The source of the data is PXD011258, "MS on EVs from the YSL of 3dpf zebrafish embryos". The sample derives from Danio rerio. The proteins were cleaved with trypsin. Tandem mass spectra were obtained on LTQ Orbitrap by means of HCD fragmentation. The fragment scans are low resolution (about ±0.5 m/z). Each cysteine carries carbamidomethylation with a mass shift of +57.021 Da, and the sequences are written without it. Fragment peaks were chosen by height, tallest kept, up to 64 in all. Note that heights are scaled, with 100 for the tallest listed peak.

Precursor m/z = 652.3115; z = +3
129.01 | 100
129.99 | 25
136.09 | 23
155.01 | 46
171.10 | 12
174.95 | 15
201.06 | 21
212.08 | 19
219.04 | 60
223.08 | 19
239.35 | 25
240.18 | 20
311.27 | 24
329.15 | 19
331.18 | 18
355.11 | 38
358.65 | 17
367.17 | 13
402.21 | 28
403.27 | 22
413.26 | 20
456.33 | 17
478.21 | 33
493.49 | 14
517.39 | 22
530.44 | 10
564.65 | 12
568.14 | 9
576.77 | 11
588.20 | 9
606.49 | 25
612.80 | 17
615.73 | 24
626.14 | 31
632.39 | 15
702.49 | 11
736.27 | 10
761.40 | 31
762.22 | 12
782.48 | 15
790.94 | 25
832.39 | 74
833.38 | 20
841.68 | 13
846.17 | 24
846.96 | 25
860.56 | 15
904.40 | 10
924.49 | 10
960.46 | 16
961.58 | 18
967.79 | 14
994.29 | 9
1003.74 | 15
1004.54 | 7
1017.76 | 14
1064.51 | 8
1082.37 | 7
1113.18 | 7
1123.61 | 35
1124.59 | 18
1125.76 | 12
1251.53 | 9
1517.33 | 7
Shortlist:
1. M(ox)VQEAEKYKAEDDVQR (confidence 99%)
Modified residues: oxidation on M1
Bond coverage: 8 of 15
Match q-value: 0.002
Residues whose order the peaks leave open: V2-Q3, E4-E6, K7-Y8, K9-A10, V14-R16
Ions assigned:
Y immonium 136.09
a2+ 219.04
y3+ 402.21
y4+ 517.39
y10++ 626.14
y5+ 632.39
y6+ 761.40
y6+ iso1 762.22
y13++ 790.94
y7+ or b7+ 832.39
y14-H2O++ 846.17
y15++ 904.40
y8+ 960.46
y9+ or b9+ 1123.61
y10+ 1251.53